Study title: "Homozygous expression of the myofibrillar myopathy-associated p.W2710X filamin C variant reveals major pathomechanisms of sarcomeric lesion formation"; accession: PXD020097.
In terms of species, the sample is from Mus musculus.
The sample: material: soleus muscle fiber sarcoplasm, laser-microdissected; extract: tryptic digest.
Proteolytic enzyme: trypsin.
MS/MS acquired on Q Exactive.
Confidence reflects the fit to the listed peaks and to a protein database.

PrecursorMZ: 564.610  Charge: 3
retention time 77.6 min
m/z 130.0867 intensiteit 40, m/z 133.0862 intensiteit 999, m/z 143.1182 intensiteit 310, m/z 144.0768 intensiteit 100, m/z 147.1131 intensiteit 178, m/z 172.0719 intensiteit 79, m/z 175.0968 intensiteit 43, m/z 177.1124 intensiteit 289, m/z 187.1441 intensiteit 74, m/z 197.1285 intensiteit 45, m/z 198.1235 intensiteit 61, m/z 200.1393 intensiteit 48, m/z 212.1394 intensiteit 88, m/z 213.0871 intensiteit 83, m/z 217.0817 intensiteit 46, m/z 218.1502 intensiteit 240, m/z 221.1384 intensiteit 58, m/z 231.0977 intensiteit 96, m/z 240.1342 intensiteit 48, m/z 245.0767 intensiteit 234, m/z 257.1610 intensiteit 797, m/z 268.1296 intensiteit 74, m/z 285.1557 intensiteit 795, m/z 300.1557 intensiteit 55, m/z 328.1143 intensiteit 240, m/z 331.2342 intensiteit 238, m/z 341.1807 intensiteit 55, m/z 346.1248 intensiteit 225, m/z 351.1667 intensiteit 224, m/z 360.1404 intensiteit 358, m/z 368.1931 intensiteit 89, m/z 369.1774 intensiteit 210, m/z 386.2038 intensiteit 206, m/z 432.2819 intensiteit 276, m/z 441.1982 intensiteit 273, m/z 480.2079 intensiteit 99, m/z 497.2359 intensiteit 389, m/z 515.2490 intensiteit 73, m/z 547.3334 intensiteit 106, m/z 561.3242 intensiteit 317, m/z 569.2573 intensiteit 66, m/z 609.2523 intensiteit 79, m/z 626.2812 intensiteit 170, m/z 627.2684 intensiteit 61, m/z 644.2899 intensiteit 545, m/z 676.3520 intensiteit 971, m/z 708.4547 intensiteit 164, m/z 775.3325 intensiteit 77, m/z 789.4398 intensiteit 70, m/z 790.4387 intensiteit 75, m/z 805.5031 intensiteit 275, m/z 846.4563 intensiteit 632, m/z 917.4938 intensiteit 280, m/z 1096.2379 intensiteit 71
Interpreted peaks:
147.1131	y1 +K
218.1502	y2 +A
331.2342	y3 +I
432.2819	y4 +T
561.3242	y5 +E
676.3520	y6 +D
789.4398	y7 +L
846.4563	y8 +G
917.4938	y9 +A
172.0719	b1 +[Carbamidomethyl]-N
285.1557	b2 +L
386.2038	b3 +T
515.2490	b4 +E
644.2899	b5 +E
775.3325	b6 +M
130.0867	y1-NH3
200.1393	y2-H2O
268.1296	b2-NH3
368.1931	b3-H2O
369.1774	b3-NH3
497.2359	b4-H2O
626.2812	b5-H2O
627.2684	b5-NH3
144.0768	a1
257.1610	a2
213.0871	int TE-H2O
217.0817	int DE-CO
231.0977	int TE
245.0767	int DE
328.1143	int DET-H2O
346.1248	int DET
360.1404	int TEE
First choice: [Carbamidomethyl]-NLTEEMAGLDETIAK, highly likely, 90%
Modified residues: carbamidomethylation on the N-terminus
Elemental formula: C70H118N18O28S
Monoisotopic mass: 1690.8084 Da
Matched intensity: 70%
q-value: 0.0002
Residues whose order the peaks leave open: none